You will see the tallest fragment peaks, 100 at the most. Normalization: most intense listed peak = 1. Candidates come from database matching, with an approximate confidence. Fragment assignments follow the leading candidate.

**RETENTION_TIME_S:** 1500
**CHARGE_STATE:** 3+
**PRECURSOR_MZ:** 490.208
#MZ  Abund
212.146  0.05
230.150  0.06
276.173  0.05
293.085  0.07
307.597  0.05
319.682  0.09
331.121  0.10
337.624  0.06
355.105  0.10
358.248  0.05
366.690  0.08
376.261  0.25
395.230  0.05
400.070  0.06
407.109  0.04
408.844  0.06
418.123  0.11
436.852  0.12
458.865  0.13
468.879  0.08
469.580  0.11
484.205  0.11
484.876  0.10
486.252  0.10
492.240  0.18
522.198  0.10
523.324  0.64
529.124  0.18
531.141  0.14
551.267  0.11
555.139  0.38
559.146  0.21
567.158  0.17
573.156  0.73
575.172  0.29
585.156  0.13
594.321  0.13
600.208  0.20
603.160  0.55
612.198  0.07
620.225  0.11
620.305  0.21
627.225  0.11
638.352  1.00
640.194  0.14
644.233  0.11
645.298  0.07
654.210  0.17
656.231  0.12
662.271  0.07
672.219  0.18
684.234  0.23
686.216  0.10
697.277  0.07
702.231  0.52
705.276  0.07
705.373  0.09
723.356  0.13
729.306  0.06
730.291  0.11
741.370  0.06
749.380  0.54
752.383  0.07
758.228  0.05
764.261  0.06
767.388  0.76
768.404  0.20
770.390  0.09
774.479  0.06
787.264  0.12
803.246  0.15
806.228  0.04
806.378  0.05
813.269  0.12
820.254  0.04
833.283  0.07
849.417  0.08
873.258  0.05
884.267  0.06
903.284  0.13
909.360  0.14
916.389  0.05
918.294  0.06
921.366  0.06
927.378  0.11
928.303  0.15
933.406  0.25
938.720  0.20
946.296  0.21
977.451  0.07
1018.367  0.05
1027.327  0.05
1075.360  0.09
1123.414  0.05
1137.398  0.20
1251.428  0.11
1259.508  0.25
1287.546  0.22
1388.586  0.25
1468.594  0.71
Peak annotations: 376.261 y3 +KTK, 523.324 y4 +F, 638.352 y5 +D, 319.682 y5^2, 767.388 y6 +E, 603.160 b5, 702.231 b6 +V, 946.296 b8 +ED, 230.150 y2-18, 358.248 y3-18, 749.380 y6-18, 585.156 b5-18, 684.234 b6-18, 813.269 b7-18, 928.303 b8-18, 1075.360 b9-18, 575.172 a5, 468.879 prec-64^3, 484.205 prec-18^3
Matches:
  TM(ox)QDSVEDFKTK and an aluminium ion in place of three protons (+23.958 Da), position not fixed by the fragments | 40%
Observed mass: 1467.602 Da

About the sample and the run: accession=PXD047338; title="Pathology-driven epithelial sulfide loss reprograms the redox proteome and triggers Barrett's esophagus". The specimen is from Homo sapiens. Biopsies lysed in HEN buffer with NBF-Cl; persulfidated proteins enriched (dimedone-based switch) or total proteome after methanol/chloroform precipitation; trypsin digestion, HLB desalting; nanoLC C18 gradient, timsTOF Pro 2 PASEF DDA; PEAKS Online. Conditions of this sample: material: esophageal biopsy. Digestion of the proteins employed trypsin. The instrument was timsTOF Pro 2.